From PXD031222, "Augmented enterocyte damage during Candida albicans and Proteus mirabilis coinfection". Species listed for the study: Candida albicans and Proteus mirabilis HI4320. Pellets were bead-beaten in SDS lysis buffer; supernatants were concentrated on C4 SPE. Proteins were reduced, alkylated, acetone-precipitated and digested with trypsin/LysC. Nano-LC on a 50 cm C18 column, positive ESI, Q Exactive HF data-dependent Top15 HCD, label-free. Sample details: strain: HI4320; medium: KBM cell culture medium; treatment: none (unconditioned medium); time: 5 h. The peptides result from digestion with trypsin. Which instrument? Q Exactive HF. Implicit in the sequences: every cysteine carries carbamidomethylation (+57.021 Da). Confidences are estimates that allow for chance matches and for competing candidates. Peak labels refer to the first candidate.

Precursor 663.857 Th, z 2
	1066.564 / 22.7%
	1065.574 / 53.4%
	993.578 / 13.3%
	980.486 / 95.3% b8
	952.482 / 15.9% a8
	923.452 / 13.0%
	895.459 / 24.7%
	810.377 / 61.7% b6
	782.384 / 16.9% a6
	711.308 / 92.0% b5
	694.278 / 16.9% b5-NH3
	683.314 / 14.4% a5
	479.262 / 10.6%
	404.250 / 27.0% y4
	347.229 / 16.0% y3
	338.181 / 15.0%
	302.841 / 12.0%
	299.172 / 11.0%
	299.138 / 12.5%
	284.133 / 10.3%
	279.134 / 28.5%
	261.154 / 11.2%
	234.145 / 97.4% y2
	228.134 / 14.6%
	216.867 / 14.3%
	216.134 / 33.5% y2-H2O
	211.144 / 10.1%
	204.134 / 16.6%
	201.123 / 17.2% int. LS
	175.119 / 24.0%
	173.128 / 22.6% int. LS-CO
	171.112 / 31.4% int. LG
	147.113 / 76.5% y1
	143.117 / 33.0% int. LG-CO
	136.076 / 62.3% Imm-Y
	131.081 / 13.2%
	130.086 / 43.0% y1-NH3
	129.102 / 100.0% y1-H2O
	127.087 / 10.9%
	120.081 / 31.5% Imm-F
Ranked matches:
* RDFYEVLGLSK 99%
Chemical formula: C61H95N15O18; Bond coverage: 6 of 10; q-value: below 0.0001; Protein match: Chaperone protein DnaJ (dnaJ, B4F2V6); Position in protein: 4-14; Species: Proteus mirabilis; Stretches of unproven order: R1-E5